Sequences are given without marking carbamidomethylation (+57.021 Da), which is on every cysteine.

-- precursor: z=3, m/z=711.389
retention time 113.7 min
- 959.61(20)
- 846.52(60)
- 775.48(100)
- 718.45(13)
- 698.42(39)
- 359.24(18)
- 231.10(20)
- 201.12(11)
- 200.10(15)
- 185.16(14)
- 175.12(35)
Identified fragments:
  175.12 y1
  359.24 y3
  718.45 y6
  775.48 y7
  846.52 y8
  959.61 y9
  200.10 int AQ
  201.12 int VT
  231.10 int TE
Likeliest peptide: QIMQGSVTEAQLAGFLVALR [90%]
Modified residues: none; Molecular formula: C94H158N26O28S; Calculated monoisotopic mass: 2131.1460 Da; Cleavages seen: 6 of 19; Stretches of unproven order: Q1-Q11, F15-V17, A18-L19

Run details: Organism: Microbacterium sp. The sample: strain: HG3. Peptides were generated by digestion with trypsin. MS used: Q Exactive HF.